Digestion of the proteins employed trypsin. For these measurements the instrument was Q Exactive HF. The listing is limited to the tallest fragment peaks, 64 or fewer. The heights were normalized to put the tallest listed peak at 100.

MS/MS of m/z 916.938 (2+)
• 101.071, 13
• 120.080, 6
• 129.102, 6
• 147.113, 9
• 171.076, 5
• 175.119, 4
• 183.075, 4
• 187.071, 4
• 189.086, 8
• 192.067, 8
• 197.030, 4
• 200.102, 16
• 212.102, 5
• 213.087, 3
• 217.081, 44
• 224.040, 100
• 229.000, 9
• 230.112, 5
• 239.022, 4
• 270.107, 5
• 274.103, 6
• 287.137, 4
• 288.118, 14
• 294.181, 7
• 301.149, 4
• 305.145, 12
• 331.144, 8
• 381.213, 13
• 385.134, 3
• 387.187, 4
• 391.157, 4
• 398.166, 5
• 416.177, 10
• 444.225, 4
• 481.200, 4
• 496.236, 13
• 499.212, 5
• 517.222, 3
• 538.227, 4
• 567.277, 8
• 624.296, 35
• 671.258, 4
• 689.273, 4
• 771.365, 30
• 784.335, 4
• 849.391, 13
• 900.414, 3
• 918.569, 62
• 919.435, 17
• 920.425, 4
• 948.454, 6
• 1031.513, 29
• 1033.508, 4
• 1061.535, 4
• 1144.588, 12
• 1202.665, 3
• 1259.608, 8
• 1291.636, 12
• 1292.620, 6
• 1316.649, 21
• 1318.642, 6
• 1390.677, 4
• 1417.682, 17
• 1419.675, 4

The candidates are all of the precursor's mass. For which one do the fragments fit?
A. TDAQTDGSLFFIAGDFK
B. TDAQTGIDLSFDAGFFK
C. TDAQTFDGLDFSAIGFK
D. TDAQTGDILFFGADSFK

Candidate D. The counts of b and y ions that match are 10 for A, 10 for B, 8 for C and 17 for D.

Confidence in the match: very strong, 99%
What each peak is: 101.071 -> imm(Q) | 120.080 -> imm(F) | 129.102 -> y1-H2O | 147.113 -> y1 | 187.071 -> int(DA) | 189.086 -> a2 | 200.102 -> int(AQ) | 212.102 -> int(QT-H2O) | 217.081 -> b2 | 230.112 -> int(QT) | 270.107 -> b3-H2O | 274.103 -> int(TGD) | 288.118 -> b3 | 294.181 -> y2 | 301.149 -> int(AQT) | 381.213 -> y3 | 387.187 -> int(TGDI) | 391.157 -> int(FGAD) | 398.166 -> b4-H2O | 416.177 -> b4 | 496.236 -> y4 | 499.212 -> b5-H2O | 517.222 -> b5 | 567.277 -> y5 | 624.296 -> y6 | 671.258 -> b7-H2O | 689.273 -> b7 | 771.365 -> y7 | 784.335 -> b8-H2O | 900.414 -> y8-H2O | 1031.513 -> y9 | 1144.588 -> y10 | 1259.608 -> y11 | 1316.649 -> y12 | 1417.682 -> y13